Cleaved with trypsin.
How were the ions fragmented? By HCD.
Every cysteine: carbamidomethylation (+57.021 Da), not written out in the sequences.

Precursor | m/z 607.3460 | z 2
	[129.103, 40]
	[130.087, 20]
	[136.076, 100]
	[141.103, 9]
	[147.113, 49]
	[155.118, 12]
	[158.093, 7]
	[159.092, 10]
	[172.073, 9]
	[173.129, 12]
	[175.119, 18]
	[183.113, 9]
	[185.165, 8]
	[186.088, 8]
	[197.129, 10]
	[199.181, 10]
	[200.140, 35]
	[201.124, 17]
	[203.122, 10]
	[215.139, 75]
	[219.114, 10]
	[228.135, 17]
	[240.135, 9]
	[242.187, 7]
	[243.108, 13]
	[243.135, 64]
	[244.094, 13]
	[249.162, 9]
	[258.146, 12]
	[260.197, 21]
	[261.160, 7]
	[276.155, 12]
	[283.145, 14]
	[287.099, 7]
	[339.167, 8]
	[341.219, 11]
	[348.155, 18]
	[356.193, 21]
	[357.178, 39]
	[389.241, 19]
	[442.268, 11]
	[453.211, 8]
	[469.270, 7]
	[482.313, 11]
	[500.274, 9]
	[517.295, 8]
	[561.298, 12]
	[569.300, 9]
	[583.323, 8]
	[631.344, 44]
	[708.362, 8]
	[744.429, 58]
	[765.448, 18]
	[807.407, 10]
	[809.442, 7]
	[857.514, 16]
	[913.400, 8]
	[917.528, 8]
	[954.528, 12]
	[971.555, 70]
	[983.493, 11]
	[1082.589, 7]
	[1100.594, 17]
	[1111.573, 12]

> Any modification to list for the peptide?
No, none to report.

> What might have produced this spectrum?
#1 LENLLNQIEK (confidence 99%)

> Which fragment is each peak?
129.10 y1-H2O, 130.09 y1-NH3, 147.11 y1, 200.14 int. NL-CO, 215.14 a2, 228.14 int. NL, 243.11 int. NQ, 243.14 b2, 244.09 int. EN, 258.15 y2-H2O, 276.16 y2, 339.17 b3-H2O, 341.22 int. NLL, 356.19 int. LNQ, 357.18 b3, 389.24 y3, 500.27 y4-NH3, 517.30 y4, 631.34 y5, 744.43 y6, 857.51 y7, 954.53 y8-NH3, 971.56 y8, 1082.59 y9-H2O, 1100.59 y9